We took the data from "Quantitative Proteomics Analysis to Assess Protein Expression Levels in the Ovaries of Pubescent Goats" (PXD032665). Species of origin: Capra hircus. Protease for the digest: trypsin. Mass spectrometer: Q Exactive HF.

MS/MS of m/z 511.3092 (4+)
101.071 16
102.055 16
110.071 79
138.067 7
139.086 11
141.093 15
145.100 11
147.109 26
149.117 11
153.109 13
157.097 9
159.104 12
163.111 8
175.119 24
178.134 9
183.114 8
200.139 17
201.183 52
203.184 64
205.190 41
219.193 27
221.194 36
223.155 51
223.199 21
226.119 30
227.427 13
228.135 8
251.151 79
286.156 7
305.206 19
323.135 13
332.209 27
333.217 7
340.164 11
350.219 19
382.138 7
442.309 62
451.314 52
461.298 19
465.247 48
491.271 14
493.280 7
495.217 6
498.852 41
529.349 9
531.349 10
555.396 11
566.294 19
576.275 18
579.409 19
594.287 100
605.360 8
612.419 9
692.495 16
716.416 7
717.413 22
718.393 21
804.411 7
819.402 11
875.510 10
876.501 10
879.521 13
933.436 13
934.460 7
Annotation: y(1) (451.314) | y(2)^2 (442.309) | y(3)^2 (498.852) | y(4)^2 (555.396) | y(5)^2 (612.419) | b(2) (251.151) | b(3) (350.219) | b(4) (465.247) | b(5) (594.287) | b(7) (819.402) | b(8) (933.436) | b(3)-H2O (332.209) | b(5)-H2O (576.275) | a(2) (223.155) | a(5) (566.294) | int. NL-CO (200.139) | int. PQ (226.119) | int. NL (228.135) | int. PQN (340.164) | Q immonium (101.071) | E immonium (102.055) | H immonium (110.071)
Assignment: HLVDEPQNLIK(+304.21)K(+304.21)
Probability: 0.99
Calculated mass: 2041.2145 Da
Error: -3.3 ppm
Cleavages seen: 9 of 11
Neutral mass: 2041.208 Da